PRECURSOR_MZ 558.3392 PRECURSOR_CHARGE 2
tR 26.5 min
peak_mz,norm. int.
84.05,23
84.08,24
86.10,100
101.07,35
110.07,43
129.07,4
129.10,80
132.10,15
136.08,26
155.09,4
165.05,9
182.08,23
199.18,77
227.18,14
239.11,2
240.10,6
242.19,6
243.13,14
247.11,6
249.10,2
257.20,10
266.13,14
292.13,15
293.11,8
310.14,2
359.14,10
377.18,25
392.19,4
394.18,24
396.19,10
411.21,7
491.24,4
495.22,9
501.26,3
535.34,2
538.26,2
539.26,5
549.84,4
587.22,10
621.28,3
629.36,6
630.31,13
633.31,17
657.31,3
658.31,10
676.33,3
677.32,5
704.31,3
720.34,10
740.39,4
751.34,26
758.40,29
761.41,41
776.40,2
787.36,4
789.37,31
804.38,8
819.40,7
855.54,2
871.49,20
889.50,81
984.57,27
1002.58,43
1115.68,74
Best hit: LLKKKDEEL 0.99
Modifications: none; Elemental formula: C50H90N12O16; Monoisotopic mass: 1114.6598 Da; Backbone bonds with an ion: 6 of 8; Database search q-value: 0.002; Source protein: Tumor susceptibility gene 101 protein (TSG101, Q99816); Species: Homo sapiens; Measured neutral mass: 1114.664 Da; Order not shown by the fragments: K5-E7
Explained peaks: 86.10 is imm L/I; 889.50 is y7; 199.18 is a2; 1002.58 is y8; 761.41 is y6; 984.57 is b8; 84.08 is imm K-NH3; 84.05 is imm E-H2O; 871.49 is y7-H2O; 633.31 is y5; 132.10 is y1; 243.13 is y2-H2O; 227.18 is b2; 242.19 is b4^2; 501.26 is internal KKDE; 855.54 is b7

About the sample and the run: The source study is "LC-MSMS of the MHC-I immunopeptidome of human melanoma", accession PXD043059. Species sampled: Homo sapiens. Conditions of this sample: extract: MHC class I immunoprecipitated peptides. Protease: none. Instrument for these spectra: orbitrap.